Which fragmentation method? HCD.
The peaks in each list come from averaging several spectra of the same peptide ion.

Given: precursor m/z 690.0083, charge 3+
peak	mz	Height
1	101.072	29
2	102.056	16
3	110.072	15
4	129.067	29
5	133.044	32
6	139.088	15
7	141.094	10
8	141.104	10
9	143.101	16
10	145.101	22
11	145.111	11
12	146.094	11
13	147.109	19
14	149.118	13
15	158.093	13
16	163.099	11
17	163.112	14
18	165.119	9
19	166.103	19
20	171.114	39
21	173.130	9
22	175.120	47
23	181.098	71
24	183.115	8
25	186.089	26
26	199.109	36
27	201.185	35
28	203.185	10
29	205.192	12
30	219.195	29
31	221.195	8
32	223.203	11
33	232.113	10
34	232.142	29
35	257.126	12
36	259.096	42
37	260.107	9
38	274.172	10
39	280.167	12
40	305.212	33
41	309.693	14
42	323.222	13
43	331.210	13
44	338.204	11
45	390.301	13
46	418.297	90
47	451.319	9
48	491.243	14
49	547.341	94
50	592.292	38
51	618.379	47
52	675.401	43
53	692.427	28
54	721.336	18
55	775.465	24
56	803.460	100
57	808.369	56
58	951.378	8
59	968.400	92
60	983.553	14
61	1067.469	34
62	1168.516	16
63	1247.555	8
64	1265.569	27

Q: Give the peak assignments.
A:
| m/z | ion |
|---|---|
| 175.120 | y1 +R |
| 232.142 | y2 +G |
| 331.210 | y3 +V |
| 491.243 | y4 +C[+57.0215] |
| 592.292 | y5 +T |
| 721.336 | y6 +E |
| 808.369 | y7 +S |
| 968.400 | y8 +C[+57.0215] |
| 1067.469 | y9 +V |
| 1168.516 | y10 +T |
| 1265.569 | y11 +P |
| 418.297 | b1 +[+304.2054]-I |
| 547.341 | b2 +E |
| 618.379 | b3 +A |
| 675.401 | b4 +G |
| 803.460 | b5 +Q |
| 158.093 | y1-NH3 |
| 951.378 | y8-NH3 |
| 1247.555 | y11-H2O |
| 983.553 | b7-H2O |
| 390.301 | a1 |
| 775.465 | a5 |
| 129.067 | AG internal |
| 171.114 | PT-CO internal |
| 181.098 | PT-H2O internal |
| 186.089 | GQ internal |
| 199.109 | PT internal |
| 232.113 | VC[+57.0215]-CO internal |
| 257.126 | AGQ internal |
| 260.107 | VC[+57.0215] internal |
| 101.072 | immonium Q |
| 102.056 | immonium E |
| 133.044 | immonium C(cam) |
| 305.212 | whole tag |

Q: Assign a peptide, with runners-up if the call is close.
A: [+304.2054]-IEAGQPTVC[+57.0215]SETC[+57.0215]VGR (prob. 99%)

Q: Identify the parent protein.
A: Respiratory nitrate reductase 1 beta chain (narH, P11349), residues 251 to 266.

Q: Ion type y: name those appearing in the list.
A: y1, y2, y3, y4, y5, y6, y7, y8, y9, y10 and y11.

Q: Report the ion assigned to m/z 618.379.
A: The peak at m/z 618.379 belongs to b3, i.e. the first 3 residues (IEA), charge 1+.